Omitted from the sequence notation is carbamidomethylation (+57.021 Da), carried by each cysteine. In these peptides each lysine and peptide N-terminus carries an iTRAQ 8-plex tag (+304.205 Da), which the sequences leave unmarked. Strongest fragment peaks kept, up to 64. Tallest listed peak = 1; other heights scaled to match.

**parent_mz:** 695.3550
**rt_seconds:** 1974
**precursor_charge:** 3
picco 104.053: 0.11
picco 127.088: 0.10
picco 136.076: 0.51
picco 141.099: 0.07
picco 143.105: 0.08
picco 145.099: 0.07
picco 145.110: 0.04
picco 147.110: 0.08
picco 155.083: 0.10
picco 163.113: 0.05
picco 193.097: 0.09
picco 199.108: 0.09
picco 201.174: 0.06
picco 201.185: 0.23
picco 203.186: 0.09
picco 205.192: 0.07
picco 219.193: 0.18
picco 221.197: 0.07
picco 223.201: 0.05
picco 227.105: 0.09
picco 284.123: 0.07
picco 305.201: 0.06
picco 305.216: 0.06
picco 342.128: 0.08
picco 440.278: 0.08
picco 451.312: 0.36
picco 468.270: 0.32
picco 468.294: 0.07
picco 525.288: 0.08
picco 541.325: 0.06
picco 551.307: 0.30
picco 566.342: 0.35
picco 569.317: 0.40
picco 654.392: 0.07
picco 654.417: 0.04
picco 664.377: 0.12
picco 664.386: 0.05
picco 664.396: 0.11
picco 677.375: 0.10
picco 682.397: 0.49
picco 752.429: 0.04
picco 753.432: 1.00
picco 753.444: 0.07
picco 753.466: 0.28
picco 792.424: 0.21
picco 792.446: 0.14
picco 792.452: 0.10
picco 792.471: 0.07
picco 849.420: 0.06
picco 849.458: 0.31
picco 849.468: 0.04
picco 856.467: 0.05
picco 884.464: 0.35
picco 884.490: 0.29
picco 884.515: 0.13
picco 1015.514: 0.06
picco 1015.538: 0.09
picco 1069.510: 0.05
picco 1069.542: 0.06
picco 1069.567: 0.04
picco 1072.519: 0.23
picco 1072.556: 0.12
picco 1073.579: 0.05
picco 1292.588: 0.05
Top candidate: YTIAMMGYGPEDK, 0.99
PTMs: only the fixed ones; Molecular formula: C79[13C]14H146N20[15N]2O27S2; Bond coverage: 11 of 12; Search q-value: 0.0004; Source protein: lactoylglutathione lyase (Ahy_A03g014445, A0A445DY22); Location: 272-284; Taxon: Arachis hypogaea; Observed mass: 2083.043 Da; Order taken from the database: P10-E11
Peak identities: 104.053 (imm M) | 136.076 (imm Y) | 284.123 (int GPE) | 342.128 (int PED) | 440.278 (a1) | 451.312 (y1) | 468.270 (b1) | 541.325 (a2) | 551.307 (b2-H2O) | 566.342 (y2) | 569.317 (b2) | 654.417 (a3) | 664.396 (b3-H2O) | 677.375 (y3-H2O) | 682.397 (b3) | 753.444 (b4) | 792.446 (y4) | 849.458 (y5) | 884.490 (b5) | 1015.514 (b6) | 1069.542 (y7) | 1072.556 (b7)

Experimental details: Sample origin: Arachis hypogaea. Experimental condition: run type: fraction series; material: shell; extract: high-pH reversed-phase peptide fraction; itraq channels: mixed treatment conditions. Proteins were proteolysed with trypsin. Acquisition was done on TripleTOF 5600.